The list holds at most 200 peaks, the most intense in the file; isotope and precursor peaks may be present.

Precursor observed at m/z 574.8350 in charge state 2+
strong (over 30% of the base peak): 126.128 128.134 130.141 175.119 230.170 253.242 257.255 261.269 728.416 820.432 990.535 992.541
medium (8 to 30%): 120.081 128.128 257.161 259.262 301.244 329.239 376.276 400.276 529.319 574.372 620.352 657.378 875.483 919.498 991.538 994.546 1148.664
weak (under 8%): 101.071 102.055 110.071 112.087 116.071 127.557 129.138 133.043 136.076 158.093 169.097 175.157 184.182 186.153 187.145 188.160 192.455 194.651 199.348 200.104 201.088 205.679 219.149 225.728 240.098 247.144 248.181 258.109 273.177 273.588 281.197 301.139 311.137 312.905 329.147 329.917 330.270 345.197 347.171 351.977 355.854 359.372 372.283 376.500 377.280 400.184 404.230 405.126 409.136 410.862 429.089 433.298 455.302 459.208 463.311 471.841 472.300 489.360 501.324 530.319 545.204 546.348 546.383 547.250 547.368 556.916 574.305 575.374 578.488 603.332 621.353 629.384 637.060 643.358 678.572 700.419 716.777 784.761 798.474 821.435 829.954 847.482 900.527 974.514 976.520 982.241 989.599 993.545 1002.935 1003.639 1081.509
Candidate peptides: {"(tmt)-VAEQAFVR": "99%"}
Chemical formula: C49[13C]4H86N13[15N]O14 | Calculated mass: 1147.6552 Da | Explained intensity: 48% | Bond coverage: 7 of 7 | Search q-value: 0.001 | Protein match: WD repeat-containing protein 35 (MGAL_10B057887, A0A8B6BT49) | Species: Mytilus galloprovincialis | Observed mass: 1147.655 Da
Ion assignments: Imm-Q (101.071), Imm-E (102.055), Imm-R-NH3 (112.087), Imm-F (120.081), reporter ion (126.128), reporter ion (128.128), reporter ion (128.134), reporter ion (129.138), reporter ion (130.141), y(1)-NH3 (158.093), y(1) (175.119), cleaved tag (230.170), y(2)-NH3 (257.161), a(1) (301.244), int. AEQ-H2O (311.137), int. AEQ (329.147), b(1) (329.239), int. QAF (347.171), a(2) (372.283), int. AEQA (400.184), b(2) (400.276), y(3)-NH3 (404.230), a(3) (501.324), b(3) (529.319), b(3) M+1 (530.319), y(5) (620.352), y(5) M+1 (621.353), a(4) (629.384), b(4) (657.378), a(5) (700.419), b(5) (728.416), y(7) (820.432), y(7) M+1 (821.435), a(6) (847.482), b(6) (875.483), precursor (1148.664)

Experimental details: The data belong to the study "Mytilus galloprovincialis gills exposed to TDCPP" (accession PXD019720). This one is from Mytilus galloprovincialis. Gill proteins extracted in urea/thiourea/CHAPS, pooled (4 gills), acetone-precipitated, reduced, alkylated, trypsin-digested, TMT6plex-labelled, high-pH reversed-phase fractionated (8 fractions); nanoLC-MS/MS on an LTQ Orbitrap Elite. Proteins were digested with trypsin. The instrument in this experiment was LTQ Orbitrap Elite.